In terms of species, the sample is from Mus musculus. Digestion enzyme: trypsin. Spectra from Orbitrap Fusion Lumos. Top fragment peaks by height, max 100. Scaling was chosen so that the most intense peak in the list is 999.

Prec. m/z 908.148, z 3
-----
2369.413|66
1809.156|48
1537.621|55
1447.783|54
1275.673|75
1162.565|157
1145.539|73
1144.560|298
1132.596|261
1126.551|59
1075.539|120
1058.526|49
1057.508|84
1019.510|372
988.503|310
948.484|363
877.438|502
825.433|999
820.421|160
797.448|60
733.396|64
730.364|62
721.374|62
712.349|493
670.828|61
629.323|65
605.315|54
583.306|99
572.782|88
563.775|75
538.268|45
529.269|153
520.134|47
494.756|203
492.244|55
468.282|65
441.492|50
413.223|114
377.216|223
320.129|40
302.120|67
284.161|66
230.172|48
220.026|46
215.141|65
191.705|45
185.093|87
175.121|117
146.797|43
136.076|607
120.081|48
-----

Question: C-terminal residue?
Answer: R, arginine.

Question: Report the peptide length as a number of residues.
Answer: The peptide is 22 residues long.

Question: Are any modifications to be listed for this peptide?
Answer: Yes, the following: a TMTpro tag on the N-terminus.

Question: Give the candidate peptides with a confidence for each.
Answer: [+304.2071]-YDELYSSLTTLLAAGSQLDTTR
How sure: secure, 99%
Alternative assignments: none in contention

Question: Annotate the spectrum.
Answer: 136.08 = imm(Y); 175.12 = y1; 215.14 = int(LT); 377.22 = y3; 468.28 = b1; 492.24 = y4; 583.31 = b2; 605.32 = y5; 712.35 = b3; 733.40 = y6; 820.42 = y7; 825.43 = b4; 877.44 = y8; 948.48 = y9; 988.50 = b5; 1019.51 = y10; 1057.51 = b6-H2O; 1075.54 = b6; 1132.60 = y11; 1144.56 = b7-H2O; 1162.57 = b7; 1275.67 = b8; 1447.78 = y14

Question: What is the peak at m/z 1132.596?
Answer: The signal at m/z 1132.596 is annotated y11: the last 11 residues (LAAGSQLDTTR), charge 1+.

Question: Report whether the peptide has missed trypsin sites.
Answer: None.

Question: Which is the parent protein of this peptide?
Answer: E3 ubiquitin-protein ligase UBR4 (Ubr4, A2AN08), residues 963 to 984.